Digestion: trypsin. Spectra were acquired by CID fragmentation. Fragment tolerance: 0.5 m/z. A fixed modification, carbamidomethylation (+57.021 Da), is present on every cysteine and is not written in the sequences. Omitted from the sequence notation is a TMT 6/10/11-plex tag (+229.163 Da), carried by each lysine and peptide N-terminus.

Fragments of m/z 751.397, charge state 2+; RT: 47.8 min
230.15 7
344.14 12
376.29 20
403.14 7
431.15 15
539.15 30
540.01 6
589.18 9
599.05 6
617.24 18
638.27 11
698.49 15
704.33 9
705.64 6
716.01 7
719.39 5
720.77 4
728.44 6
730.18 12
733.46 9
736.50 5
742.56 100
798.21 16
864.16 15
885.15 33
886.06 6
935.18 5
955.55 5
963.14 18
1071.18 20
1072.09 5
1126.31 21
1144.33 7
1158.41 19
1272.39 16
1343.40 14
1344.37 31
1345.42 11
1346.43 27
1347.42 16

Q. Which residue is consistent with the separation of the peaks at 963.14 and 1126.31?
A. The two peaks differ by 163.17; this matches tyrosine (Y), residue mass 163.06.

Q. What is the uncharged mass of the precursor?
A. The neutral mass is 1500.779 Da, from (m/z − 1.00728) × 2.

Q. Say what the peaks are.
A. 376.29: y1+ +K | 539.15: y2+ +Y | 638.27: y3+ +V | 798.21: y4+ +C | 885.15: y5+ +S | 1071.18: y6+ +W | 1158.41: y7+ +S | 344.14: b1+ +N | 431.15: b2+ +S | 617.24: b3+ +W | 704.33: b4+ +S | 864.16: b5+ +C | 963.14: b6+ +V | 1126.31: b7+ +Y | 599.05: b3-H2O+ | 403.14: a2+ | 589.18: a3+ | 935.18: a6+ | 742.56: p-H2O++ | 540.01: y2+ iso1 | 886.06: y5+ iso1 | 1072.09: y6+ iso1

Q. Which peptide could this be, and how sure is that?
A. NSWSCVYK (prob. 99%)

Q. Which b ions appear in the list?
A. b1, b2, b3, b4, b5, b6 and b7.